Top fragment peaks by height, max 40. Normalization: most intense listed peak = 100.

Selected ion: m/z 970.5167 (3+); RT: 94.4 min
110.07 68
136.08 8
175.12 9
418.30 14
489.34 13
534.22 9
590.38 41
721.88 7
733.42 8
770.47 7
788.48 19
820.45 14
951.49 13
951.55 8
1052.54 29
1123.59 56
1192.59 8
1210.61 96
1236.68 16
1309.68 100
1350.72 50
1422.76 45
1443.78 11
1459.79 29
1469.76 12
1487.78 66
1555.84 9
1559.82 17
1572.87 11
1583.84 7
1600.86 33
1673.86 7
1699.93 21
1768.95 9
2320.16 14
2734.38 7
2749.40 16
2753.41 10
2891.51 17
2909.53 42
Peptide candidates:
* (tmtpro)-LATPTYGDLNHLVSATMSGVTTSLR (prob. 99%)
PTMs: a TMTpro tag on the N-terminus; Precursor error: -0.2 ppm; Bond coverage: 16 of 24; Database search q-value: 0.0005; From protein: Tubulin beta-3 chain (Tubb3, Q4QRB4); Location: 217-241; Observed mass: 2908.528 Da
Peaks accounted for:
y_13+ 1309.68
y_12+ 1210.61
Imm-H 110.07
b_11+ 1487.78
b_8+ 1123.59
b_10+ 1350.72
y_14+ 1422.76
prec+ 2909.53
b_3+ 590.38
b_12+ 1600.86
y_10+ 1052.54
a_11+ 1459.79
b_13+ 1699.93
b_5+ 788.48
y_15+ 1559.82
b_9+ 1236.68
y_22+ 2320.16
y_8+ 820.45
b_1+ 418.30
y_9+ 951.49
b_2+ 489.34
b_11-H2O+ 1469.76
a_12+ 1572.87
b_14-H2O+ 1768.95
internal-PTYGD 534.22
y_1+ 175.12
Imm-Y 136.08
b_6+ 951.55
y_12-H2O+ 1192.59
y_7+ 733.42
y_16+ 1673.86
b_12-NH3+ 1583.84
b_5-H2O+ 770.47

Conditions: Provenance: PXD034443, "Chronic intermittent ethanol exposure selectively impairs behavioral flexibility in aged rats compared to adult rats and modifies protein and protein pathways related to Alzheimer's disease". The biological source of the sample is Rattus norvegicus. Recorded for this sample: material: hippocampus; time: aged (70 weeks old at start); tmt mix: ethanol gavage and water gavage rats; fraction: 19. Protease: trypsin. Run on Q Exactive HF.